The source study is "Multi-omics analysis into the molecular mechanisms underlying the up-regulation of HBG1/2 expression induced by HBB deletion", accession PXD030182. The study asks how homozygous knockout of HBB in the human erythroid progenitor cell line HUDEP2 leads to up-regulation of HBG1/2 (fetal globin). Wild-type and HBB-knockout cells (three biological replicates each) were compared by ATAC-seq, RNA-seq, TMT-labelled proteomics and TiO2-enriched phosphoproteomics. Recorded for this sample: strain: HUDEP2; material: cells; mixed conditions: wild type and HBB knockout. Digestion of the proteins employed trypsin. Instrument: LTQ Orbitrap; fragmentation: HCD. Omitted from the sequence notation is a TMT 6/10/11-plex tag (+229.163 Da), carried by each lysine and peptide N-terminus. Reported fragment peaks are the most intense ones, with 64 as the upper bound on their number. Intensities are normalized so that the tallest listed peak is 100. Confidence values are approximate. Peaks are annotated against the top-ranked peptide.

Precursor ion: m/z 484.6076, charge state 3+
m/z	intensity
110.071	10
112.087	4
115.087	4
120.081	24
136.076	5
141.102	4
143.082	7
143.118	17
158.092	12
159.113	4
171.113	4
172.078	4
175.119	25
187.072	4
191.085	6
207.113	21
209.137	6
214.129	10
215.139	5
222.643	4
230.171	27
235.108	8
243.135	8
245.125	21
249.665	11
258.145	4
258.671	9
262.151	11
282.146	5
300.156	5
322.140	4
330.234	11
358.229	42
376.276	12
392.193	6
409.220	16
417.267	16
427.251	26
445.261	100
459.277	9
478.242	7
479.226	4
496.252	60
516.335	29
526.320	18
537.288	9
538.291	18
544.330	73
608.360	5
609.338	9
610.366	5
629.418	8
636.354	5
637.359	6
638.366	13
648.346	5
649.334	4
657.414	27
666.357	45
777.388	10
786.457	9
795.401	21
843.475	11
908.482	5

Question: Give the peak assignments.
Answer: 112.087 = imm. R-NH3, 120.081 = imm. F, 143.118 = internal GL-CO, 158.092 = y1-NH3+, 171.113 = internal GL, 175.119 = y1+, 187.072 = internal EG, 207.113 = internal SF-CO, 215.139 = internal LE-CO, 230.171 = tag ion, 235.108 = internal SF, 243.135 = internal LE, 245.125 = y2-NH3+, 258.145 = internal GLS, 262.151 = y2+, 282.146 = internal LEG-H2O, 300.156 = internal LEG, 322.140 = internal SFS, 330.234 = a1+, 358.229 = b1+, 392.193 = y3-NH3+, 409.220 = y3+, 417.267 = a2+, 427.251 = b2-H2O+, 445.261 = b2+, 478.242 = y4-H2O+, 479.226 = y4-NH3+, 496.252 = y4+, 516.335 = a3+, 526.320 = b3-H2O+, 544.330 = b3+, 609.338 = y5+, 629.418 = a4+, 648.346 = y6-H2O+, 649.334 = y6-NH3+, 657.414 = b4+, 666.357 = y6+, 777.388 = y7-H2O+, 786.457 = b5+, 795.401 = y7+, 843.475 = b6+, 908.482 = y8+

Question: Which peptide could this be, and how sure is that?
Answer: QSVLEGLSFSR
ID confidence: 99%